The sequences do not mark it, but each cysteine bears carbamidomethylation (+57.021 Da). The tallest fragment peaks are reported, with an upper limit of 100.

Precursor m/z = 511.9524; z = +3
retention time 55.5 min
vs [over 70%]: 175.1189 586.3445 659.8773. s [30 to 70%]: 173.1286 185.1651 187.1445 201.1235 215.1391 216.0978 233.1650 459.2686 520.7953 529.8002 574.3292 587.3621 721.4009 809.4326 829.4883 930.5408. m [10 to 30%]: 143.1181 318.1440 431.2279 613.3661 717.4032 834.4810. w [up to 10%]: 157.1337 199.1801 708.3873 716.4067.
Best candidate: TNFLQTLQ(deam)KGQVR
Estimated probability: 0.98
Chemical formula: C67H112N20O21 | Error: +2.8 ppm | Matched intensity: 63% | Measured neutral mass: 1532.835 Da | Order taken from the database: T1-N2, G10-V12
Fragment matches:
175.1189	y1
187.1445	TL-CO internal
215.1391	TL internal
216.0978	b2
459.2686	y4
520.7953	y9-H2O++
529.8002	y9++
586.3445	y10++
587.3621	y5
659.8773	y11++
708.3873	y12-NH3++
716.4067	y6
829.4883	y7
930.5408	y8

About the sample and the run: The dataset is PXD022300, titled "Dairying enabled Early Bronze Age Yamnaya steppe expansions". Ancient dental calculus from individuals of the western Eurasian steppe, from the Eneolithic to the Late Bronze Age, was analysed by shotgun palaeoproteomics. The aim was to detect dietary milk proteins and their animal source, and to test whether dairying began at the start of the Early Bronze Age. Each run is one individual's calculus extract. Conditions of this sample: organism: Homo sapiens; material: dental calculus (ancient). Digested with trypsin. For these measurements the instrument was Q Exactive HF.